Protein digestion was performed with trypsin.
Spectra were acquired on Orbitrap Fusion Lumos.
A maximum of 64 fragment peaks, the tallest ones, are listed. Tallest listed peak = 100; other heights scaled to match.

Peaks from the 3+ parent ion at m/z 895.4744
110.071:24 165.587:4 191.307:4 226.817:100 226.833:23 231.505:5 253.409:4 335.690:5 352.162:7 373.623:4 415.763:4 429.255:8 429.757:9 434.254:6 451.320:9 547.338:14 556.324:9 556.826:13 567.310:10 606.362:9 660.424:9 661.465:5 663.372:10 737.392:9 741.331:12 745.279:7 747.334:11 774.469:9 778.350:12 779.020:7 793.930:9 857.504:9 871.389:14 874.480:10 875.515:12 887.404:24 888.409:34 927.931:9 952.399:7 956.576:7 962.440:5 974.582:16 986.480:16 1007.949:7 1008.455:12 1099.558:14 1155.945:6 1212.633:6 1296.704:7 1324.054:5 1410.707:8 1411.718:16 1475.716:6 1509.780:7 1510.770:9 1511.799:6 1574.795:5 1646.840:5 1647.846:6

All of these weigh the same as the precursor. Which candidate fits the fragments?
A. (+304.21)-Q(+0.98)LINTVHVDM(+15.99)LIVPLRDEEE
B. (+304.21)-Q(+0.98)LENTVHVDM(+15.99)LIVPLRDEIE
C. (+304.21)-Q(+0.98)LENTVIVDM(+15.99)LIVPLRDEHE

Answer A: (+304.21)-Q(+0.98)LINTVHVDM(+15.99)LIVPLRDEEE. Totals of matched b and y ions: 12 for A, 3 for B and 2 for C.

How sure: high, 99%
Annotated peaks:
y7: 887.404
H immonium: 110.071
y8: 986.480
b6: 974.582
y9: 1099.558
b2: 547.338
b5: 875.515
b9^2+: 663.372
y13-CH4SO M+1: 1510.770
b3: 660.424
b7^2+: 556.324
b5-H2O: 857.504
b4: 774.469
y12-CH4SO: 1410.707
int(HVD): 352.162
b6-H2O: 956.576
y13-CH4SO: 1509.780
y14-CH4SO M+1: 1647.846
b1: 434.254
y10: 1212.633
y14-CH4SO: 1646.840